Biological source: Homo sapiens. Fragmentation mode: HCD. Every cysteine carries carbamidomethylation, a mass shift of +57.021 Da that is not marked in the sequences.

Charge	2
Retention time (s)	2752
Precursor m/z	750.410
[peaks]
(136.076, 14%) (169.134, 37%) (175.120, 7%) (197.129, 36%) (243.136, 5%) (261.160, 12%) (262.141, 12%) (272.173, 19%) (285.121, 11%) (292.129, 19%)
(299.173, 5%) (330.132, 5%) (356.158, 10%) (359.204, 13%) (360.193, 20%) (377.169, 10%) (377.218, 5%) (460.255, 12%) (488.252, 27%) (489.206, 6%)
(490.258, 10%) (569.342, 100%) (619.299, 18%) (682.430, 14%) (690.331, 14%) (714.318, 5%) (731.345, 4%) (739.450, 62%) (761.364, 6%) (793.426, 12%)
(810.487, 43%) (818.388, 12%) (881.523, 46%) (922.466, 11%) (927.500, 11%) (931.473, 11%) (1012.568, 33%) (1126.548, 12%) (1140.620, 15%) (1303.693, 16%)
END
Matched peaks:
| m/z | ion |
|---|---|
| 175.120 | y1+ +R |
| 272.173 | y2+ +P |
| 359.204 | y3+ +S |
| 569.342 | y5+ +PL |
| 682.430 | y6+ +L |
| 739.450 | y7+ +G |
| 810.487 | y8+ +A |
| 881.523 | y9+ +A |
| 1012.568 | y10+ +M |
| 1140.620 | y11+ +Q |
| 1303.693 | y12+ +Y |
| 197.129 | b2+ +PV |
| 360.193 | b3+ +Y |
| 488.252 | b4+ +Q |
| 619.299 | b5+ +M |
| 690.331 | b6+ +A |
| 761.364 | b7+ +A |
| 818.388 | b8+ +G |
| 931.473 | b9+ +L |
| 169.134 | a2+ |
| 460.255 | a4+ |
| 292.129 | internal YQ |
| 136.076 | imm(Y) |
Best candidate: PVYQMAAGLPLSPR [99%]
Modified residues: none
Elemental formula: C68H110N18O18S
Calculated mass: 1498.7966 Da
Share of listed intensity explained: 80%
Stretches of unproven order: P1-V2, P10-L11